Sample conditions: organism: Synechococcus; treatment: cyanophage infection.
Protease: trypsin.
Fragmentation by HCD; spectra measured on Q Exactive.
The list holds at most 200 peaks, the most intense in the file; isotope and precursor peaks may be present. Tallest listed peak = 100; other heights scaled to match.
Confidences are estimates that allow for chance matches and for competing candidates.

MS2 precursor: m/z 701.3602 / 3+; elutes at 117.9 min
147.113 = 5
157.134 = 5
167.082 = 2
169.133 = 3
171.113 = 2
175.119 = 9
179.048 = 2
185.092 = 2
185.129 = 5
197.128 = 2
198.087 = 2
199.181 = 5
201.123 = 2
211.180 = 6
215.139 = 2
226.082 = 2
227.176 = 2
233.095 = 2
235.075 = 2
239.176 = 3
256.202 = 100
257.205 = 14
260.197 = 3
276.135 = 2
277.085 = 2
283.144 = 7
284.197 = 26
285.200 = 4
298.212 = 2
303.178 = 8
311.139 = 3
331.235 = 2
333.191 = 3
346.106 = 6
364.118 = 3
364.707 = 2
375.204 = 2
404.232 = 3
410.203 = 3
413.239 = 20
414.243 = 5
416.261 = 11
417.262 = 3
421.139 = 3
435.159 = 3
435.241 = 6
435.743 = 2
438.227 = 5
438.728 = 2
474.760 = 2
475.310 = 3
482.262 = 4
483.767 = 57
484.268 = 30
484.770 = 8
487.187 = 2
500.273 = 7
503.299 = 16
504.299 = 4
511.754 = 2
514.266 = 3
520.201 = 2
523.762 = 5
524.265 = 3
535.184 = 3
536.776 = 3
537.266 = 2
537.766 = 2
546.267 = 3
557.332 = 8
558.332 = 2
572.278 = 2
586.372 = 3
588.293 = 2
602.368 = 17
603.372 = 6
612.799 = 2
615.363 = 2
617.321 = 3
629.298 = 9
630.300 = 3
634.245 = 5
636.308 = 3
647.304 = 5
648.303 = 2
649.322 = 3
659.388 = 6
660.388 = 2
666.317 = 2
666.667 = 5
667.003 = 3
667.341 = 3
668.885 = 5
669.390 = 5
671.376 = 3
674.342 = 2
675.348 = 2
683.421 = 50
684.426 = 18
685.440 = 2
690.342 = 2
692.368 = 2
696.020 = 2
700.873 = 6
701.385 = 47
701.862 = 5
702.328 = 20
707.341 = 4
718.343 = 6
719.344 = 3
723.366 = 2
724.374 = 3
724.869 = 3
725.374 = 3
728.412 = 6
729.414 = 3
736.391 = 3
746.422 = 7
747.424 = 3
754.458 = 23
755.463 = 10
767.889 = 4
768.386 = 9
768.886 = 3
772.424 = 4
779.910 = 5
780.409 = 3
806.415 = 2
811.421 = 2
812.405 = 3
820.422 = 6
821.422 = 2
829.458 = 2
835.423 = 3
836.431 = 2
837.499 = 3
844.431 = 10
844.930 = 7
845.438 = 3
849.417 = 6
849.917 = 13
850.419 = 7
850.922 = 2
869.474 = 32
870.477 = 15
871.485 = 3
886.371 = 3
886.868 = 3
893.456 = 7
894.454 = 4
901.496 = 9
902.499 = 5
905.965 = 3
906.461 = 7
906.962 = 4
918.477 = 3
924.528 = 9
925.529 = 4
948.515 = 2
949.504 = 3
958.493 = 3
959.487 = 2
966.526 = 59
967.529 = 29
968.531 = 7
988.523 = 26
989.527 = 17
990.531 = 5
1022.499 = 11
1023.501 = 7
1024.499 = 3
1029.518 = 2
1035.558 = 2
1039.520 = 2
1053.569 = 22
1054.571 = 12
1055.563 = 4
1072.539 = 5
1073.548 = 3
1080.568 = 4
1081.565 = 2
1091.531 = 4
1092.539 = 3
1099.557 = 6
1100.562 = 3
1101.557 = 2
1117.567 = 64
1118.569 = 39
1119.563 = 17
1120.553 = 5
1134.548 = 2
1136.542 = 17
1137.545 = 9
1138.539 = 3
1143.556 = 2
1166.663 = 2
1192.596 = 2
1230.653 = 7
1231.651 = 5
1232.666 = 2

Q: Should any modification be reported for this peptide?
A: Yes. Mods: oxidation on M9.

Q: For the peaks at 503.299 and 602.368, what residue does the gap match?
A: Between the peaks lies a gap of 99.069, matching valine (V), for which the residue mass is 99.068.

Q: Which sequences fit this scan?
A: KGFAVVGSM(ox)ENPPTNPEAIK
Probability: 99%

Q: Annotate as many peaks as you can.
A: 147.113 (y1) | 260.197 (y2) | 276.135 (GFA internal) | 331.235 (y3) | 333.191 (b3) | 346.106 (SM(ox)E-18 internal) | 364.118 (SM(ox)E internal) | 364.707 (b8-18^2+) | 375.204 (GFAV internal) | 404.232 (b4) | 410.203 (NPPT internal) | 421.139 (GSM(ox)E internal) | 435.241 (y8^2+) | 435.743 (y8^2+ isotope) | 438.227 (b9-18^2+) | 438.728 (b9-18^2+ isotope) | 474.760 (y9-18^2+) | 483.767 (y9^2+) | 484.268 (y9^2+ isotope) | 484.770 (y9^2+ 2nd isotope) | 503.299 (b5) | 504.299 (b5 isotope) | 511.754 (b10^2+) | 557.332 (y5) | 558.332 (y5 isotope) | 602.368 (b6) | 603.372 (b6 isotope) | 659.388 (b7) | 660.388 (b7 isotope) | 671.376 (y6) | 707.341 (b14-18^2+) | 728.412 (b8-18) | 729.414 (b8-18 isotope) | 746.422 (b8) | 747.424 (b8 isotope) | 772.424 (y7) | 829.458 (b9-64) | 849.917 (y16^2+) | 850.419 (y16^2+ isotope) | 850.922 (y16^2+ 2nd isotope) | 869.474 (y8) | 870.477 (y8 isotope) | 871.485 (y8 2nd isotope) | 893.456 (b9) | 894.454 (b9 isotope) | 948.515 (y9-18) | 949.504 (y9-17) | 966.526 (y9) | 967.529 (y9 isotope) | 968.531 (y9 2nd isotope) | 1022.499 (b10) | 1023.501 (b10 isotope) | 1024.499 (b10 2nd isotope) | 1072.539 (b11-64) | 1073.548 (b11-64 isotope) | 1080.568 (y10) | 1081.565 (y10 isotope) | 1136.542 (b11) | 1137.545 (b11 isotope) | 1138.539 (b11 2nd isotope) | 1192.596 (y11-17)

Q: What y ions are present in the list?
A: y1, y2, y3, y5, y6, y7, y8, y9, y10 and y16.

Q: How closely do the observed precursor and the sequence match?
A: With a calculated m/z of 701.3577, the error comes to +3.5 ppm.

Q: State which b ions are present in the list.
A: b3, b4, b5, b6, b7, b8, b9, b10 and b11.